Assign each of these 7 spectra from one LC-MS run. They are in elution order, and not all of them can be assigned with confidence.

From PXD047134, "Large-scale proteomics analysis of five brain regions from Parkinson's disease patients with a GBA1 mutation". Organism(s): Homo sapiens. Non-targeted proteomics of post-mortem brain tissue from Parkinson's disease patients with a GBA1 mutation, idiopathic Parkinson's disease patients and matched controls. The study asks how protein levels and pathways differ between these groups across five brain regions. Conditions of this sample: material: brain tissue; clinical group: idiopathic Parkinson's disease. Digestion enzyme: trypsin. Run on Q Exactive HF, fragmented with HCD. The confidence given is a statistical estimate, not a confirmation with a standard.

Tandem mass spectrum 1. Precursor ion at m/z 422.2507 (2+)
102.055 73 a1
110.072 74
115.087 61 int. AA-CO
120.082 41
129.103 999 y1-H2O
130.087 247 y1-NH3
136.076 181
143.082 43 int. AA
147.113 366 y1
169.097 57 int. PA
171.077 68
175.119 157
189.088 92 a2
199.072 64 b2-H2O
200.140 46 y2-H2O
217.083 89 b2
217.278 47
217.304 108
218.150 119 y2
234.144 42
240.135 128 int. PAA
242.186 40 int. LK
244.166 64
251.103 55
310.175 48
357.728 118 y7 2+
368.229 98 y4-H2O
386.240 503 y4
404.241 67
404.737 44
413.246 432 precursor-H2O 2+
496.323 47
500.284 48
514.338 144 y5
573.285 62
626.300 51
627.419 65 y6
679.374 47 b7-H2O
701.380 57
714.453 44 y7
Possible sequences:
1. ESLKPAAK	near certain, 99%
Calculated monoisotopic mass: 842.4862 Da
Share of listed intensity explained: 75%
Bond coverage: 6 of 7
Source protein: Microtubule-associated protein 1B (MAP1B, P46821)
Residues: 543-550
Precursor neutral mass: 842.487 Da

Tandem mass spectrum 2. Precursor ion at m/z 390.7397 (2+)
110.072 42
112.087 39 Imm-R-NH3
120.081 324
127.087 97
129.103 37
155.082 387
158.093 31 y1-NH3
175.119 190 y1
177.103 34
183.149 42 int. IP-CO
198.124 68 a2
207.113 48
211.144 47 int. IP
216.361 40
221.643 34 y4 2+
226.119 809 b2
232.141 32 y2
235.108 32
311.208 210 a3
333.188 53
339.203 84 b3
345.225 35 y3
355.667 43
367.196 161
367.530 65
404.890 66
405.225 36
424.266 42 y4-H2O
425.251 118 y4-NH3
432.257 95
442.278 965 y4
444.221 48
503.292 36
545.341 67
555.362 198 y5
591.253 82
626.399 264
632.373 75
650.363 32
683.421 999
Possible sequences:
1. KN[Ammonia-loss]IPLGR	toss-up, 55%
Precursor neutral mass: 779.465 Da

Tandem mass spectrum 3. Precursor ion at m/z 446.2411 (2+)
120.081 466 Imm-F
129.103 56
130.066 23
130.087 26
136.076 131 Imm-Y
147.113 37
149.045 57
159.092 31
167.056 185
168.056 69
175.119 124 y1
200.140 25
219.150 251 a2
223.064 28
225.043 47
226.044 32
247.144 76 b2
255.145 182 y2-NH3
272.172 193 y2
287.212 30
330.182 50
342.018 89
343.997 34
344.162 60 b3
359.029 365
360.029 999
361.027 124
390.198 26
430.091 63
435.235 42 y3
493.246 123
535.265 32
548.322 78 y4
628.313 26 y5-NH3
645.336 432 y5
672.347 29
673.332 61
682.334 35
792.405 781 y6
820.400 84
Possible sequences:
1. VFN[Ammonia-loss]LYPR	very likely, 90%
Calculated monoisotopic mass: 890.4650 Da
Share of listed intensity explained: 51%
Bond coverage: 6 of 6
Source protein: Dihydropyrimidinase-related protein 2 (DPYSL2, Q16555)
Residues: 391-397
Precursor neutral mass: 890.468 Da

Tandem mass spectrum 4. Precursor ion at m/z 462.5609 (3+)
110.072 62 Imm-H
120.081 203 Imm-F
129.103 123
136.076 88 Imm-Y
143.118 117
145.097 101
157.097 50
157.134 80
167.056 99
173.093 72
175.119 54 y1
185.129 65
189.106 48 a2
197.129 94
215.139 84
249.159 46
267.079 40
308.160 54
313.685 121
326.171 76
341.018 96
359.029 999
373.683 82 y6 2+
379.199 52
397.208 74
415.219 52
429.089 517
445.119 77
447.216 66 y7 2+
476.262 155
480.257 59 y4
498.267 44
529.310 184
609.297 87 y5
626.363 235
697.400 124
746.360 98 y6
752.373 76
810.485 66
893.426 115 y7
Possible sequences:
1. ICYIFHETFGR	very likely, 85%
Calculated monoisotopic mass: 1384.6598 Da
Share of listed intensity explained: 19%
Bond coverage: 5 of 10
Source protein: Dynamin-1-like protein (DNM1L, O00429)
Residues: 366-376
Precursor neutral mass: 1384.661 Da

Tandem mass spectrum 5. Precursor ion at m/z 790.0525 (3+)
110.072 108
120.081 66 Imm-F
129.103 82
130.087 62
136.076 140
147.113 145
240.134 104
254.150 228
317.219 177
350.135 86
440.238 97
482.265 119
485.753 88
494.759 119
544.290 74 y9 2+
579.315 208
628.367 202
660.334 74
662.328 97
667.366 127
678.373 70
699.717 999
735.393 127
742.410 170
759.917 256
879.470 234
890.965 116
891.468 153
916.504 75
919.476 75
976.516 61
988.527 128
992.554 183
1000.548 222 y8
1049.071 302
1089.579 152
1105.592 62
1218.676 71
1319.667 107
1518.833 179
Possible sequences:
1. LSNTSPEFQEM[Oxidation]SLLERADQR at M+1	toss-up, 40%
2. LSNTSP[Oxidation]EFQEMSLLERADQR at M+1	long shot, 15%
The fragments leave the site open.
Precursor neutral mass: 2367.136 Da (M+1 peak)

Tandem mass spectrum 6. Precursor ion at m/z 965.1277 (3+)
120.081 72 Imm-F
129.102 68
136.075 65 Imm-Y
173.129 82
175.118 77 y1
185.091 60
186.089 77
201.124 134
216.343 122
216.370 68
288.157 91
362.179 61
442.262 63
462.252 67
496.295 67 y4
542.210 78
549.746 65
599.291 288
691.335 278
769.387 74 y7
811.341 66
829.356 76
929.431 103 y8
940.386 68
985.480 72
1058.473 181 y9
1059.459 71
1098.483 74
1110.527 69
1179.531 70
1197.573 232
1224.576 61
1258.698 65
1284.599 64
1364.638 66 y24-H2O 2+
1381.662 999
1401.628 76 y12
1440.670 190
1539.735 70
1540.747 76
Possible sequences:
1. FPYGRPEFLGLSQDEVEC[Carbamidomethyl]SADHIAR	very likely, 90%
Calculated monoisotopic mass: 2892.3501 Da
Share of listed intensity explained: 17%
Bond coverage: 6 of 24
Source protein: Protein phosphatase 1H (PPM1H, Q9ULR3)
Residues: 39-63
Precursor neutral mass: 2892.361 Da

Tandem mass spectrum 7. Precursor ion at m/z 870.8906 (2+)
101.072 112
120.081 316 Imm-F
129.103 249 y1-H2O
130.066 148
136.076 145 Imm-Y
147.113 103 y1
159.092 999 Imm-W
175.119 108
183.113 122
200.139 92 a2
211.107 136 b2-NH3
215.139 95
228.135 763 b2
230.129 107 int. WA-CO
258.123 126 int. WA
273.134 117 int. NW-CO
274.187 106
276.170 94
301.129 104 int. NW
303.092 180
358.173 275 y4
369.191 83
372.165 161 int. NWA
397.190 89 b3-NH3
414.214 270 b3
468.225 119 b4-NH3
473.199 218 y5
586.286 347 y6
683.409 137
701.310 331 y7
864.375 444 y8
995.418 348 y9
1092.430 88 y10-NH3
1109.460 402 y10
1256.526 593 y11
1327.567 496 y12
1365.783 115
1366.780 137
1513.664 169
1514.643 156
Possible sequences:
1. LNWAFNMYDLDGD[Dehydrated]GK	very likely, 85%
Calculated monoisotopic mass: 1739.7614 Da
Share of listed intensity explained: 81%
Bond coverage: 11 of 14
Source protein: Visinin-like protein 1 (VSNL1, P62760)
Residues: 101-115
Precursor neutral mass: 1739.767 Da